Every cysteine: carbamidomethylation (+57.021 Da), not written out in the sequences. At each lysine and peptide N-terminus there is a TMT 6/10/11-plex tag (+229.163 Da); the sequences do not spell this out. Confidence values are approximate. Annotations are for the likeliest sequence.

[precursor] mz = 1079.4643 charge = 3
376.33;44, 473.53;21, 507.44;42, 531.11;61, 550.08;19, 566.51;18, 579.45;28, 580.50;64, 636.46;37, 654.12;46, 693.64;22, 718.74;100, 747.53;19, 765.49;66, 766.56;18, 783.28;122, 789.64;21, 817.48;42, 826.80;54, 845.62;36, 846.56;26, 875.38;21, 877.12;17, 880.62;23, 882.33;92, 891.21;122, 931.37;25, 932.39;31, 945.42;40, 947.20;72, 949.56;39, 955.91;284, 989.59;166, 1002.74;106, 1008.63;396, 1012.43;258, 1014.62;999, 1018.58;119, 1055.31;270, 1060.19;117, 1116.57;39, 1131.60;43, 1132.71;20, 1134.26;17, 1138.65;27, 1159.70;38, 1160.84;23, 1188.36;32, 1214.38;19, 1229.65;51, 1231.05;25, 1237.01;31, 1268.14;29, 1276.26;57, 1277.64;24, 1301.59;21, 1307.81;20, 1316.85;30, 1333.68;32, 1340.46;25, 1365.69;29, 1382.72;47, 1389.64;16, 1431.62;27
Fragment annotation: {"376.33": "y1", "507.44": "y2", "636.46": "y3", "765.49": "y4", "1214.38": "y7", "579.45": "b3", "693.64": "b4", "945.42": "b6", "1159.70": "b8", "580.50": "b8^2", "718.74": "b10^2", "783.28": "b11^2", "891.21": "b13^2", "955.91": "b14^2", "1012.43": "b15^2", "1365.69": "b20^2", "949.56": "y6-H3PO4", "1116.57": "y7-H3PO4", "1229.65": "y8-H3PO4", "1316.85": "b20-H3PO4^2", "882.33": "b13-H2O^2 or b13-NH3^2", "766.56": "y4 M+1", "1160.84": "b8 M+1"}
Proposed sequence: HIVNHDDVFEESEELS[+79.9663]S[+79.9663]DEEMK (prob. 0.80); else HIVNHDDVFEES[+79.9663]EELSS[+79.9663]DEEMK (prob. 0.10); else HIVNHDDVFEES[+79.9663]EELS[+79.9663]SDEEMK (prob. 0.05)
Localization is not certain.
Protein match: Erbin (ERBIN, Q96RT1)
Location: 587-608
Observed mass: 3235.371 Da

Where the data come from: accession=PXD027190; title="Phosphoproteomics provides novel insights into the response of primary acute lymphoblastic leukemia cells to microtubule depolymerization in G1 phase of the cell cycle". Sample origin: Homo sapiens. Experimental condition: strain: ALL-5 primary acute lymphoblastic leukemia cells; material: cells (G1 phase, elutriated); health: acute lymphoblastic leukemia; medium: Iscove's Modified Dulbecco's Medium with supplements; extract: phosphopeptide enriched (TiO2 and Fe-NTA). The sample was digested using trypsin. Source instrument: Orbitrap Fusion Lumos. Fragments were measured at unit resolution, so match them within 0.5 m/z.